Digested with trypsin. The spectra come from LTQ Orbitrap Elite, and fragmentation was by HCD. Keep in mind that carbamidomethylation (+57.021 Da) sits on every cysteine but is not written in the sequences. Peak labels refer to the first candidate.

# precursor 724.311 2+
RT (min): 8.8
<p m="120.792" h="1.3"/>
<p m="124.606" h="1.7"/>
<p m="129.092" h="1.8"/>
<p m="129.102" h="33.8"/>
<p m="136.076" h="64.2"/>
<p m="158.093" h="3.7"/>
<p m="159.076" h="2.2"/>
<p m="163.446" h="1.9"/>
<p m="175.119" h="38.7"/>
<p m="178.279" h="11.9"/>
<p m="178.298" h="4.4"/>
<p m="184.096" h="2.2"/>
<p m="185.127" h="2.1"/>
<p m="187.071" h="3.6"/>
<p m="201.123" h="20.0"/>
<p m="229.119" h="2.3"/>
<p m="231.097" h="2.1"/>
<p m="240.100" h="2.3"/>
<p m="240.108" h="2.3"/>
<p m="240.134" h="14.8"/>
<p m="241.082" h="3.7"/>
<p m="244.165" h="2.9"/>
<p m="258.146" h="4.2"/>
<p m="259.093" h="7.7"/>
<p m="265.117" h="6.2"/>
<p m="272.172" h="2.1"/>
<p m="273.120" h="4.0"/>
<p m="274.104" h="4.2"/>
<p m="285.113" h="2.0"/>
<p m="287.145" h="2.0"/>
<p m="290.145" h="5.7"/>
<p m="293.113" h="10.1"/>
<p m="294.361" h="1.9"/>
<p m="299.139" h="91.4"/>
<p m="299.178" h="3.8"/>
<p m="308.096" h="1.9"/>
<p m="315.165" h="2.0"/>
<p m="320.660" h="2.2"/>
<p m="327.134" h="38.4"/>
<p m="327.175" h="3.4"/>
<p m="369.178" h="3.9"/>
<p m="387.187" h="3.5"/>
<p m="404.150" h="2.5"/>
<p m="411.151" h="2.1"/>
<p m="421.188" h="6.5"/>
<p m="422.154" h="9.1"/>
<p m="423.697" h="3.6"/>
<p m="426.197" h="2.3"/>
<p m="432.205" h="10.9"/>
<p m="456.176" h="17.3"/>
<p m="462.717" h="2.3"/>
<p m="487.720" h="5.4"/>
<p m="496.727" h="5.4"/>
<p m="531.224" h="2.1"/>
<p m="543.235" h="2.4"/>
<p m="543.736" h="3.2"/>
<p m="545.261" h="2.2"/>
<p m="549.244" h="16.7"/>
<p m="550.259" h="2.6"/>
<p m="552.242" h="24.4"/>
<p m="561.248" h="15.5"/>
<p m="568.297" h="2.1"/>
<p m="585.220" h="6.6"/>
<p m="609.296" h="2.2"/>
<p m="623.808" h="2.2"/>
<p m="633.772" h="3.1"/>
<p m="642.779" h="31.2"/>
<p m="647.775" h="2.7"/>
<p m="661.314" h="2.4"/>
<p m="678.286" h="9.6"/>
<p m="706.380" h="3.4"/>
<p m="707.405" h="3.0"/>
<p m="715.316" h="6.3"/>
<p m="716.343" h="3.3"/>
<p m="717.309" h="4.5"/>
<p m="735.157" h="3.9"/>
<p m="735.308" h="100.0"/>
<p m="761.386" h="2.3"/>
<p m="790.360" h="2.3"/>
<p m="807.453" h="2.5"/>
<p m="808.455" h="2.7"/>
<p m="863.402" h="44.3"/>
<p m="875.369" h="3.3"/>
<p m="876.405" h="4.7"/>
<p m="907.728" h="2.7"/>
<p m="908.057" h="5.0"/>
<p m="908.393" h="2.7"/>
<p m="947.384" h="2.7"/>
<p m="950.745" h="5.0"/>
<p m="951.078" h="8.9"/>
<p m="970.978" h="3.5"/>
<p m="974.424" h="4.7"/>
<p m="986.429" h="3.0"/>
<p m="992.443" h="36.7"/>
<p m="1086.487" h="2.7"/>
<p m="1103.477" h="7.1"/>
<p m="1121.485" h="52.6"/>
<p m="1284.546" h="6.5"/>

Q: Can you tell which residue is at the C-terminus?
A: Arginine, i.e. R.

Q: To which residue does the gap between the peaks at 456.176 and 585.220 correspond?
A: The peaks are 129.044 apart, matching glutamate (E) with residue mass 129.043.

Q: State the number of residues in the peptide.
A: Length: 11 residues.

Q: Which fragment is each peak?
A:
- 175.12: y1
- 290.15: y2
- 421.19: y3
- 549.24: y4
- 678.29: y5
- 735.31: y6
- 863.40: y7
- 432.21: y7^2
- 992.44: y8
- 496.73: y8^2
- 1121.49: y9
- 561.25: y9^2
- 1284.55: y10
- 642.78: y10^2
- 327.13: b2
- 456.18: b3
- 585.22: b4
- 158.09: y1-NH3
- 273.12: y2-NH3
- 487.72: y8-H2O^2
- 1103.48: y9-H2O
- 552.24: y9-H2O^2
- 633.77: y10-H2O^2
- 299.14: a2
- 159.08: internal-GE-CO
- 187.07: internal-GE
- 231.10: internal-EE-CO
- 240.13: internal-EK-H2O
- 241.08: internal-EE-H2O
- 258.15: internal-EK
- 259.09: internal-EE
- 265.12: internal-YE-CO
- 293.11: internal-YE
- 315.17: internal-EKG
- 369.18: internal-EEK-H2O
- 387.19: internal-EEK
- 422.15: internal-YEE
- 136.08: Y immonium

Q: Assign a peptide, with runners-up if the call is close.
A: {"YYEEKGEQMDR": "99%"}

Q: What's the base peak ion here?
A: The peak at m/z 735.308 is y6: the last 6 residues (GEQMDR), charge 1+.

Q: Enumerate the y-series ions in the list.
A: y1, y2, y3, y4, y5, y6, y7, y8, y9 and y10.